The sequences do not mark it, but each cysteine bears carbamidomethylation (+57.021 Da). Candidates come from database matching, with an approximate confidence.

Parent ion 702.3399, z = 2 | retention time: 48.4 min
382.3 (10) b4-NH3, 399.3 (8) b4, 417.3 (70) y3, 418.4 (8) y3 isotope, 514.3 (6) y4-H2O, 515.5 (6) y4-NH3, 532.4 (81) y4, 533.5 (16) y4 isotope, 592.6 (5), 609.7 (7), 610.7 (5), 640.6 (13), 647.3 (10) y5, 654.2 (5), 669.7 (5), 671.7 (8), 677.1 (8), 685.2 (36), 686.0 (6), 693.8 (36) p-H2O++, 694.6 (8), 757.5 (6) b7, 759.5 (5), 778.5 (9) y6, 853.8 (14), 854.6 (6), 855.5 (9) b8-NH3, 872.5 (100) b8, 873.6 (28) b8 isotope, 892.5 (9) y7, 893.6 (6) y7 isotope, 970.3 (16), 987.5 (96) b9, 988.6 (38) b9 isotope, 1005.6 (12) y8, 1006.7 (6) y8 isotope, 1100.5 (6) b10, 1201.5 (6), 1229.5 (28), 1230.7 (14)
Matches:
* ANGRLNMDDLER (firm)
PTMs: none | Elemental formula: C55H94N20O21S | Theoretical neutral mass: 1402.6623 Da | Precursor error: +2.1 ppm | Intensity explained: 75% | Backbone bonds with an ion: 7 of 11 | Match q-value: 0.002 | Source protein: Alkaline phosphatase (E0H31_11360, A0A8G2J233) | Protein positions: 157-168 | Organism: Rhizobium leguminosarum | Order not shown by the fragments: A1-R4, E11-R12

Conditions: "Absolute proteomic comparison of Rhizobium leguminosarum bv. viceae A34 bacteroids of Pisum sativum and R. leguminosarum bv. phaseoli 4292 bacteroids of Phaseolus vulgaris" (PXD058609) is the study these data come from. Digested with trypsin. Fragmentation by CID; spectra measured on LTQ Orbitrap. Low-resolution MS/MS; allow 0.5 m/z on fragment masses.